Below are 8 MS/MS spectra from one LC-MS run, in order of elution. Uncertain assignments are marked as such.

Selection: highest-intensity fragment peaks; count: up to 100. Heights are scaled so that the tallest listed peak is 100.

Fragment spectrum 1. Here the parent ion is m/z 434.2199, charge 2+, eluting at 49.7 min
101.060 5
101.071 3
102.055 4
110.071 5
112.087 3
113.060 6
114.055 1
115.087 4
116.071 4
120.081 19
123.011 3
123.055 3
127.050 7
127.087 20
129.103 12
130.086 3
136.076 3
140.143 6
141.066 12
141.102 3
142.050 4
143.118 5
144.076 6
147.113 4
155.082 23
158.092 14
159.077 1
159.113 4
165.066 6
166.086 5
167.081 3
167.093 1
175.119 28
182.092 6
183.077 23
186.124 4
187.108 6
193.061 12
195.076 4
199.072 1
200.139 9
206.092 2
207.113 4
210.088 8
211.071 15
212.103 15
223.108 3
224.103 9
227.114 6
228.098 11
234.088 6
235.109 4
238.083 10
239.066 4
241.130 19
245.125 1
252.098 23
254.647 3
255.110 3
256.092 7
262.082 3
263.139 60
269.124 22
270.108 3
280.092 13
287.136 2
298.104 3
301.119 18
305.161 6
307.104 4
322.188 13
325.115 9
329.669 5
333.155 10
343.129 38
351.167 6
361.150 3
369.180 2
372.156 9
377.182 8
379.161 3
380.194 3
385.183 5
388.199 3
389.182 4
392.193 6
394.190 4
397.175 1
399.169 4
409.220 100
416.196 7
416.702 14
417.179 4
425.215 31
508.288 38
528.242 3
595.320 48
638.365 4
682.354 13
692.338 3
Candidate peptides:
#1 [+57.0215]-QSSVSFR - probable, 90%
PTMs: carbamidomethylation on the N-terminus
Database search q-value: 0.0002
Protein's organism: Homo sapiens
Fragment annotation: {"101.071": "Q immonium", "112.087": "R-NH3 immonium", "120.081": "F immonium", "158.092": "a1", "175.119": "y1", "245.125": "a2", "254.647": "y4²⁺", "255.110": "b2-H2O", "256.092": "b2-NH3", "305.161": "y2-NH3", "322.188": "y2", "343.129": "b3-NH3", "392.193": "y3-NH3", "409.220": "y3", "425.215": "prec-H2O²⁺", "508.288": "y4", "528.242": "b5-H2O", "595.320": "y5", "682.354": "y6"}

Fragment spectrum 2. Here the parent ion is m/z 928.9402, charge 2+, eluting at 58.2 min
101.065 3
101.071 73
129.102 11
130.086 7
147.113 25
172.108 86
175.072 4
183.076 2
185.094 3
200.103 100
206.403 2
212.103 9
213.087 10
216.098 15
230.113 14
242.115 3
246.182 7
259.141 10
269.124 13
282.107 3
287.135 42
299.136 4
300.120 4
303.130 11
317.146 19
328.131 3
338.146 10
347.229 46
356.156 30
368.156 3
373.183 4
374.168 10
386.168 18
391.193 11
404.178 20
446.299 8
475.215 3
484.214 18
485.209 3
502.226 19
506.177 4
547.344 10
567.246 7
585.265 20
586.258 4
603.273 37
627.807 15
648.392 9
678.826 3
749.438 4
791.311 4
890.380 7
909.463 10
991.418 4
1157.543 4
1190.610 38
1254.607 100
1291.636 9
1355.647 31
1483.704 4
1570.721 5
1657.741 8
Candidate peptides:
#1 [+57.0215]-AASSQTPTM[+15.9949]C[+57.0215]TTTVTVK - favoured, 75%
Fragment annotation: {"101.071": "a1", "129.102": "y1-H2O", "130.086": "y1-NH3", "147.113": "y1", "172.108": "a2", "175.072": "int(SS)", "200.103": "b2", "212.103": "int(QT-H2O)", "216.098": "int(SQ)", "230.113": "int(QT)", "246.182": "y2", "259.141": "a3", "269.124": "b3-H2O", "287.135": "b3", "299.136": "int(SQT-H2O)", "303.130": "int(SSQ)", "317.146": "int(SQT)", "347.229": "y3", "356.156": "b4-H2O", "374.168": "b4", "404.178": "int(SSQT)", "446.299": "y4", "484.214": "b5-H2O", "502.226": "b5", "506.177": "int(PTM[+15.9949]C[+57.0215])", "547.344": "y5", "585.265": "b6-H2O", "603.273": "b6", "627.807": "y11²⁺", "648.392": "y6", "749.438": "y7", "909.463": "y8", "1157.543": "y10", "1190.610": "y11-CH4SO", "1254.607": "y11", "1355.647": "y12", "1483.704": "y13"}

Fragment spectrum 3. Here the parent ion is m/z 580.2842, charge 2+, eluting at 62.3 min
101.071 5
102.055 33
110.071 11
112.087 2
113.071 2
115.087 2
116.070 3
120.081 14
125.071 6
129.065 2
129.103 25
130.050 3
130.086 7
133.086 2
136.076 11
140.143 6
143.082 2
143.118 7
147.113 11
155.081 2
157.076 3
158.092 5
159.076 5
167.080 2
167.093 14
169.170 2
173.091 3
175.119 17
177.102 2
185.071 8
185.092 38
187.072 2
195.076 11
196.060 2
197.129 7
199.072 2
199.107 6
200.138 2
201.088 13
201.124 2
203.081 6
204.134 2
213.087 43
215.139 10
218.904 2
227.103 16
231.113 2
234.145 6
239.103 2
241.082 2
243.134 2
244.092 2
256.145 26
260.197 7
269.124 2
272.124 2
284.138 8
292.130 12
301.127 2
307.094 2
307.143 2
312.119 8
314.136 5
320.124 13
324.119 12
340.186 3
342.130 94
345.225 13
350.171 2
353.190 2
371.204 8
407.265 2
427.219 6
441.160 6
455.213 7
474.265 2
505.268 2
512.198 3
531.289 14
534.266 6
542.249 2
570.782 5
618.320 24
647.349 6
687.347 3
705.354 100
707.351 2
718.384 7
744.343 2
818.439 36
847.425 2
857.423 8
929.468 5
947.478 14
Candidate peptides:
#1 DPEISSGEGLR - secure, 99%
PTMs: none
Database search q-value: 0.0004
Protein's organism: Homo sapiens
Fragment annotation: {"102.055": "E immonium", "112.087": "R-NH3 immonium", "158.092": "y1-NH3", "159.076": "int(GE-CO)", "175.119": "y1", "185.092": "a2", "187.072": "int(GE)", "195.076": "b2-H2O", "199.107": "int(PE-CO)", "201.124": "int(IS)", "213.087": "b2", "215.139": "int(EI-CO)", "227.103": "int(PE)", "243.134": "int(EI)", "244.092": "int(GEG)", "314.136": "a3", "324.119": "b3-H2O", "340.186": "int(PEI)", "342.130": "b3", "345.225": "y3", "427.219": "a4", "455.213": "b4", "474.265": "y4", "531.289": "y5", "542.249": "b5", "618.320": "y6", "687.347": "y7-H2O", "705.354": "y7", "818.439": "y8", "929.468": "y9-H2O", "947.478": "y9"}

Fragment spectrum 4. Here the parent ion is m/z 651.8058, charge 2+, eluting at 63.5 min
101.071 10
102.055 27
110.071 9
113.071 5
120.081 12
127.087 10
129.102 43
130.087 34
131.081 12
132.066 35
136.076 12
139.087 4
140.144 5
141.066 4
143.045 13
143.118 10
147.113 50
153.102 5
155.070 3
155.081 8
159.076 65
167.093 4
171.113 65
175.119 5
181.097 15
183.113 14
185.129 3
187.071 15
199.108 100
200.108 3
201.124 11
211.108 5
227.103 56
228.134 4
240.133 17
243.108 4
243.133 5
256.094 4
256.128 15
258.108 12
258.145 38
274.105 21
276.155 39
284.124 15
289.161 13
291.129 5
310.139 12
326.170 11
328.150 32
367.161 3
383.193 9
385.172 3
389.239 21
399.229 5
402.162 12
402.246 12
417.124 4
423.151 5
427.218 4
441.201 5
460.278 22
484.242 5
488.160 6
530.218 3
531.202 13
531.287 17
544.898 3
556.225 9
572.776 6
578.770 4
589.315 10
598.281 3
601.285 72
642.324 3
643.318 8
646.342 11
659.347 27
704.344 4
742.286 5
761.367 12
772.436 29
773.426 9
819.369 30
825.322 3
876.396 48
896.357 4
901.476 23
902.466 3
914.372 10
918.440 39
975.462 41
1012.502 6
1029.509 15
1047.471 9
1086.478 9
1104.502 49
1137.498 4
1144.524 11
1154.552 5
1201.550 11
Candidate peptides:
#1 TPEVDDE[+57.0215]ALEK - uncertain, 55%
#2 TPEVDD[+57.0215]EALEK - outside chance, 10%
Fragment annotation, taking the likeliest candidate: {"102.055": "E immonium", "129.102": "y1-H2O", "130.087": "y1-NH3", "147.113": "y1", "171.113": "a2", "181.097": "b2-H2O", "185.129": "int(AL)", "199.108": "b2", "227.103": "int(PE)", "243.133": "int(LE)", "258.108": "int(E[+57.0215]A)", "258.145": "y2-H2O", "276.155": "y2", "310.139": "b3-H2O", "326.170": "int(PEV)", "328.150": "b3", "389.239": "y3", "417.124": "int(DDE[+57.0215])", "427.218": "b4", "441.201": "int(PEVD)", "460.278": "y4", "488.160": "int(DDE[+57.0215]A)", "556.225": "int(PEVDD)", "601.285": "y10²⁺", "646.342": "y5", "742.286": "int(PEVDDE[+57.0215])", "761.367": "y6", "825.322": "b7-H2O", "876.396": "y7", "896.357": "b8-H2O", "914.372": "b8", "975.462": "y8", "1104.502": "y9", "1201.550": "y10"}

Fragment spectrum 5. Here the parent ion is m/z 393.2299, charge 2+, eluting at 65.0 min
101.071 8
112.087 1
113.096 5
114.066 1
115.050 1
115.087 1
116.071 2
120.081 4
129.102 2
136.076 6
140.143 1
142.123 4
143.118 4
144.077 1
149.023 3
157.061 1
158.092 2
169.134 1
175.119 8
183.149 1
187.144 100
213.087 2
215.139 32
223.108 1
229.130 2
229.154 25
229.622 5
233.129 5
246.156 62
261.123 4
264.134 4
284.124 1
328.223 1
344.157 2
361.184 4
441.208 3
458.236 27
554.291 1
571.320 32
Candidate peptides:
#1 TILPDAR - secure, 98%
PTMs: none
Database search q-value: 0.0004
Protein's organism: Homo sapiens
Fragment annotation: {"112.087": "R-NH3 immonium", "158.092": "y1-NH3", "175.119": "y1", "187.144": "a2", "213.087": "int(PD)", "215.139": "b2", "229.130": "y2-NH3", "229.622": "y4²⁺", "246.156": "y2", "284.124": "int(PDA)", "328.223": "b3", "344.157": "y3-NH3", "361.184": "y3", "441.208": "y4-NH3", "458.236": "y4", "554.291": "y5-NH3", "571.320": "y5"}

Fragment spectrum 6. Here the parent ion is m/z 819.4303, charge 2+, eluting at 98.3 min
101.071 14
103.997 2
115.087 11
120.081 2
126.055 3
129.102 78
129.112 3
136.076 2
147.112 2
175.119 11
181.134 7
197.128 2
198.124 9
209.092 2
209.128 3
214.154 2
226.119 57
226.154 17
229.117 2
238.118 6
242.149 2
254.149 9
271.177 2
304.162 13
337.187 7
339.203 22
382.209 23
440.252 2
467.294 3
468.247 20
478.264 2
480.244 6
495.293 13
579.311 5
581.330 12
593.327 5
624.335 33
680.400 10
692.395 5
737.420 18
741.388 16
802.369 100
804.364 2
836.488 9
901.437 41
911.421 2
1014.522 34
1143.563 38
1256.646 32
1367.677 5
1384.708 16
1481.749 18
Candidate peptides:
#1 [+57.0215]-VPQLEIVPNSAEER - favoured, 80%
Fragment annotation: {"101.071": "Q immonium", "129.102": "a1", "129.112": "R immonium", "175.119": "y1", "197.128": "int(VP)", "198.124": "int(PQ-CO)", "214.154": "int(QL-CO)", "226.119": "int(PQ)", "226.154": "a2", "242.149": "int(QL)", "254.149": "b2", "304.162": "y2", "339.203": "int(PQL)", "382.209": "b3", "467.294": "a4", "468.247": "int(PQLE)", "478.264": "b4-NH3", "495.293": "b4", "581.330": "int(PQLEI)", "624.335": "b5", "680.400": "int(PQLEIV)", "737.420": "b6", "741.388": "y13²⁺", "802.369": "y7", "836.488": "b7", "901.437": "y8", "1014.522": "y9", "1143.563": "y10", "1256.646": "y11", "1367.677": "y12-NH3", "1384.708": "y12", "1481.749": "y13"}

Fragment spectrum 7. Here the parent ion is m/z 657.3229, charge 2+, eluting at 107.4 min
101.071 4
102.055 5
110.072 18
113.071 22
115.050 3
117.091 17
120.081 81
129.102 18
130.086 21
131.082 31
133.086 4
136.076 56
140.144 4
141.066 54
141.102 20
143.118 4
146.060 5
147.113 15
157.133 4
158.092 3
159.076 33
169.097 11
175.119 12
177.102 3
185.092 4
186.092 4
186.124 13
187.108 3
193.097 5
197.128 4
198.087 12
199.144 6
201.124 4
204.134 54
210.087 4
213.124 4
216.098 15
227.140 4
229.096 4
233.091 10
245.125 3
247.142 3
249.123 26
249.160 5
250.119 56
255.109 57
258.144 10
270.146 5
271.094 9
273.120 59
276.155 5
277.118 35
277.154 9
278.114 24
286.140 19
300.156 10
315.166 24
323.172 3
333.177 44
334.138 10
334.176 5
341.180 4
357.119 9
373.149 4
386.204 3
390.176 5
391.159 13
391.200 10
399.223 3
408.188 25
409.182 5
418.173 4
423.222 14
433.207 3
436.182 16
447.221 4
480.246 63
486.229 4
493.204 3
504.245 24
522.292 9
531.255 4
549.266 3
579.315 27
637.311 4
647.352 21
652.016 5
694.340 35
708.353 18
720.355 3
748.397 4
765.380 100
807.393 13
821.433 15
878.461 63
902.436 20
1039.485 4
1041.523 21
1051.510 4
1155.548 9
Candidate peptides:
#1 GTNYLADVFE[+57.0215]K - favoured, 65%
#2 GTNYLAD[+57.0215]VFEK - outside chance, 5%
Fragment annotation, taking the likeliest candidate: {"120.081": "F immonium", "129.102": "y1-H2O", "130.086": "y1-NH3", "131.082": "a2", "136.076": "Y immonium", "141.066": "b2-H2O", "147.113": "y1", "159.076": "b2", "198.087": "int(TN-H2O)", "216.098": "int(TN)", "245.125": "a3", "247.142": "int(VF)", "249.160": "int(YL-CO)", "250.119": "int(NY-CO)", "255.109": "b3-H2O", "273.120": "b3", "277.154": "int(YL)", "278.114": "int(NY)", "286.140": "int(ADV)", "300.156": "int(LAD)", "315.166": "y2-H2O", "333.177": "y2", "334.138": "int(FE[+57.0215])", "391.200": "int(NYL)", "399.223": "int(LADV)", "408.188": "a4", "418.173": "b4-H2O", "433.207": "int(VFE[+57.0215])", "436.182": "b4", "480.246": "y3", "531.255": "b5-H2O", "549.266": "b5", "579.315": "y4", "694.340": "y5", "765.380": "y6", "878.461": "y7", "1041.523": "y8"}

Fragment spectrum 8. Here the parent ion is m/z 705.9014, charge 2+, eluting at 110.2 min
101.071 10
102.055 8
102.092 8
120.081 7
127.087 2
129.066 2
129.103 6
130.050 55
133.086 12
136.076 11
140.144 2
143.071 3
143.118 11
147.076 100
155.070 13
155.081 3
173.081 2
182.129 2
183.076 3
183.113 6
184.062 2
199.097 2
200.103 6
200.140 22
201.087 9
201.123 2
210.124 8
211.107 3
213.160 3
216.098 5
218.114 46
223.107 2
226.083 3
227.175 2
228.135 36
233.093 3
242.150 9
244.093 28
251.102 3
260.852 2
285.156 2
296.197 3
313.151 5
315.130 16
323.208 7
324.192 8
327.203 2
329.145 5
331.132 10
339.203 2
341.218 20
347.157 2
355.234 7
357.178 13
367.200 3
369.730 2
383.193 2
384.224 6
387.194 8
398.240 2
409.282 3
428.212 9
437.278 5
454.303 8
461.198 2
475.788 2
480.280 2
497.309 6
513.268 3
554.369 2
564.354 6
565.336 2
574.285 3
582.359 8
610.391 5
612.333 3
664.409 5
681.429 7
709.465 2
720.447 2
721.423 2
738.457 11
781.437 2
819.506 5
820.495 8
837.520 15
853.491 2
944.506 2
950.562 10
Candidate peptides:
#1 QVILQVGVINEAQ - secure, 99%
PTMs: none
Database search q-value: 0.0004
Protein's organism: Homo sapiens
Fragment annotation: {"101.071": "a1", "102.055": "E immonium", "129.066": "y1-H2O", "130.050": "y1-NH3", "147.076": "y1", "200.103": "y2-H2O", "200.140": "a2", "201.087": "y2-NH3", "210.124": "b2-H2O", "211.107": "b2-NH3", "213.160": "int(VI)", "216.098": "int(NE-CO)", "218.114": "y2", "226.083": "int(NE-H2O)", "227.175": "int(IL)", "228.135": "b2", "242.150": "int(LQ)", "244.093": "int(NE)", "285.156": "int(QVG)", "315.130": "int(NEA)", "323.208": "b3-H2O", "324.192": "b3-NH3", "327.203": "int(VIN)", "329.145": "y3-H2O", "341.218": "b3", "347.157": "y3", "355.234": "int(ILQ)", "357.178": "int(INE)", "384.224": "int(QVGV)", "398.240": "int(LQVG)", "428.212": "int(INEA)", "437.278": "b4-NH3", "454.303": "b4", "461.198": "y4", "554.369": "a5", "564.354": "b5-H2O", "565.336": "b5-NH3", "574.285": "y5", "582.359": "b5", "664.409": "b6-NH3", "681.429": "b6", "720.447": "b7-H2O", "721.423": "b7-NH3", "738.457": "b7", "819.506": "b8-H2O", "820.495": "b8-NH3", "837.520": "b8"}

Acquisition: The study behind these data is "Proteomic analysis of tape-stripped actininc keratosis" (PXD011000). The specimen is from Homo sapiens. The study evaluates tape stripping of the stratum corneum as a non-invasive way to profile the skin proteome in actinic keratosis. Tape strips from lesional and normal skin of five patients were analysed by label-free LC-MS/MS, each in two technical replicate injections. Recorded for this sample: material: skin stratum corneum (tape strip); clinical group: actinic keratosis lesion. Proteins were cut into peptides with trypsin. How were the spectra acquired? On Q Exactive, using HCD.